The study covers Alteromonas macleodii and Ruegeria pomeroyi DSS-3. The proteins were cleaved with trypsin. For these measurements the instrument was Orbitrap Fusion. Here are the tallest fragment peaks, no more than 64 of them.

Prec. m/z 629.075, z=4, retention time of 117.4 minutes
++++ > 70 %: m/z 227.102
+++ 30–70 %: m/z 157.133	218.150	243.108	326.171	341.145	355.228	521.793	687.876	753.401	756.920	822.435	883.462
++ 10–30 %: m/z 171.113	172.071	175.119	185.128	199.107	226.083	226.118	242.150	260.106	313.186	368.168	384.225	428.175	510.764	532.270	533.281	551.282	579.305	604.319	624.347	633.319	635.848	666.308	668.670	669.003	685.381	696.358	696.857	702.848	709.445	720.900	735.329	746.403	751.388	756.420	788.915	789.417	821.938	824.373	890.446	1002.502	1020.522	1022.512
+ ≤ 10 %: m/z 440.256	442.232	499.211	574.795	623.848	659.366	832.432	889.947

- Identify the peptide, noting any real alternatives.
  ALPEVPQDSAMGALIHHITGGAEAK (confident, 99%)

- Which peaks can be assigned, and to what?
  - 218.15: y2
- 532.27: y6
- 633.32: y7
- 746.40: y8
- 883.46: y9
- 442.23: y9^2+
- 1020.52: y10
- 510.76: y10^2+
- 623.85: y12^2+
- 659.37: y13^2+
- 687.88: y14^2+
- 753.40: y15^2+
- 788.92: y16^2+
- 832.43: y17^2+
- 889.95: y18^2+
- 1002.50: y20^2+
- 668.67: y20^3+
- 185.13: b2
- 157.13: a2
- 242.15: GAL internal
- 260.11: AMG internal
- 326.17: PEV internal
- 341.15: PQD internal
- 428.18: PQDS internal
- 499.21: PQDSA internal
- 551.28: PEVPQ internal
- 666.31: PEVPQD internal
- 624.35: y12^2+ isotope
- 669.00: y20^3+ isotope
- 789.42: y16^2+ isotope
- 890.45: y18^2+ isotope

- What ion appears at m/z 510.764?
  Peak at m/z 510.764, assigned y10^2+: the last 10 residues (HHITGGAEAK), charge 2+.

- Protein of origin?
  Methylenetetrahydrofolate--tRNA-(uracil-5-)-methyltransferase TrmFO (trmFO, Q5LST0, Ruegeria pomeroyi), residues 375 to 399.

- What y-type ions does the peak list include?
  y2, y6, y7, y8, y9, y10, y12, y13, y14, y15, y16, y17, y18 and y20.

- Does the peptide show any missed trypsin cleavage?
  No missed sites.